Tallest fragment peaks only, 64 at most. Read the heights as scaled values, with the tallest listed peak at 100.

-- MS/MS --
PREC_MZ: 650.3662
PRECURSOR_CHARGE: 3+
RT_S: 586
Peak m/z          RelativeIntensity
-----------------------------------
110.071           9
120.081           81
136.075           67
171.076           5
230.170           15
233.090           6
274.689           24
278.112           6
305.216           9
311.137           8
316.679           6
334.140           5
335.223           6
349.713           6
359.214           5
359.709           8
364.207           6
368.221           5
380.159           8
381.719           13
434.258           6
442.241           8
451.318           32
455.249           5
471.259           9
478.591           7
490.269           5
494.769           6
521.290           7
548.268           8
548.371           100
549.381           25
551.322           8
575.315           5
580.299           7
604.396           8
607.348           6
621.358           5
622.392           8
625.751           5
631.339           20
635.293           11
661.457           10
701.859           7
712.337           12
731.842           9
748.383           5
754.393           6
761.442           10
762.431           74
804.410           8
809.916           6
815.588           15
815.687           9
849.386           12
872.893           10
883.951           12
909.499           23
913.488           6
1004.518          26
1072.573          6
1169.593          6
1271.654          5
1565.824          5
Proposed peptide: (+304.21)-ENTLFYSEIPK(+304.21)
Certainty: 0.99
Competing matches: n/a
Modifications: a TMTpro tag on the N-terminus and a TMTpro tag on K11; Molecular formula: C78[13C]14H143N15[15N]4O26; Calculated mass: 1948.0803 Da; Cleavages seen: 7 of 10; Protein: Dipeptidyl peptidase 8 (DPP8, Q6V1X1); Order not fixed by the main ion series: N2-L4, S7-E8
What each peak is: y1 at 451.318, y2 at 548.371, y2++ at 274.689, y3 at 661.457, b1 at 434.258, b4 at 762.431, b5 at 909.499, b6 at 1072.573, b3-H2O at 631.339, a3 at 621.358, internal FY at 311.137, imm F at 120.081, imm Y at 136.075, intact tag at 305.216

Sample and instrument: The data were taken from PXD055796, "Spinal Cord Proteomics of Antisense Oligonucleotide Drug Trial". Species of origin: Homo sapiens. Sample details: run type: fraction series; material: spinal cord tissue; extract: high-pH reversed-phase peptide fraction; fraction: 87. The digestion used trypsin. Instrument: Orbitrap Astral; fragmentation: HCD.